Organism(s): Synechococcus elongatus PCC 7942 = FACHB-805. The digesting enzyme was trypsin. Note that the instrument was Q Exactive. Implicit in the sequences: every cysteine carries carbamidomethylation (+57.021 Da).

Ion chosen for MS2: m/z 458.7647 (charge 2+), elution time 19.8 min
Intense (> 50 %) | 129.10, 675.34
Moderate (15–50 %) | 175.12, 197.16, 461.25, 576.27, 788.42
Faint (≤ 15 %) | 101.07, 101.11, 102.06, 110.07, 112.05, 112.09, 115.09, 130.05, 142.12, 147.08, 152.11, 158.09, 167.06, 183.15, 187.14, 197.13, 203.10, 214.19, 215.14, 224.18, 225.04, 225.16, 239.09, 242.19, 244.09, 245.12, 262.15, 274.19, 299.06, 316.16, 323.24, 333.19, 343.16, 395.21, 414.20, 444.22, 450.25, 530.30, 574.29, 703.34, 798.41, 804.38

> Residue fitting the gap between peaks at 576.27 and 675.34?
Subtraction gives 99.07, which matches the residue mass of valine (V) (99.07).

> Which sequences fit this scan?
KIVDQASR
How sure: near certain

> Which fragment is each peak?
675.34 (y6), 461.25 (y4), 788.42 (y7), 576.27 (y5), 175.12 (y1), 101.11 (a1), 101.07 (immonium Q), 158.09 (y1-17), 224.18 (b2-18), 225.16 (b2-17), 242.19 (b2), 333.19 (y3), 214.19 (a2), 323.24 (b3-18), 112.09 (immonium R-17), 244.09 (DQ internal), 262.15 (y2), 343.16 (VDQ internal), 316.16 (y3-17), 444.22 (y4-17), 450.25 (p-17(2+)), 414.20 (VDQA internal), 245.12 (y2-17)

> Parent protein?
Allophycocyanin alpha-B chain (syc1273_d, P11390, Synechococcus sp.), residues 49 to 56.

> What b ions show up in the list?
b2.

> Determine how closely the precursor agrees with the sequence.
+1.2 ppm, based on a calculated m/z of 458.7642.

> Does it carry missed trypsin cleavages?
Missed sites: 1, after K1.